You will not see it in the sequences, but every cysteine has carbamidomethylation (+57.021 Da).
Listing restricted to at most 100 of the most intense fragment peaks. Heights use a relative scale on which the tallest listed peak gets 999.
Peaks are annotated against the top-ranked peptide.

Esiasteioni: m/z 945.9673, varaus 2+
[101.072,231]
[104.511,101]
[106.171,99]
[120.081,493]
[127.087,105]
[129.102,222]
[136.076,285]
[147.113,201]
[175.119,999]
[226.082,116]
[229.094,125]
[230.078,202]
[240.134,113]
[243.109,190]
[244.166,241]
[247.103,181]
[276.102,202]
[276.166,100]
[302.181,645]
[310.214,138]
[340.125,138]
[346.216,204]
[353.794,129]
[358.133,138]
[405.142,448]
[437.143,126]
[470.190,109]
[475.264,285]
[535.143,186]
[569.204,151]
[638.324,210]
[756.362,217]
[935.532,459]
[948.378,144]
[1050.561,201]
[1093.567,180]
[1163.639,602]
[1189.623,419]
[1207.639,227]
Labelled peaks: no ion series assigned
Match: unknown
Measured neutral mass: 1889.920 Da

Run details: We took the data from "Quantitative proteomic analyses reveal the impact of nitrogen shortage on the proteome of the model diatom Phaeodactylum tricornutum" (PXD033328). The sample was taken from Phaeodactylum tricornutum. Sample conditions: strain: Pt1 CCMP2561; material: cells; time: 7 days. Proteins were digested with trypsin. Spectra from Q Exactive HF, fragmentation method HCD.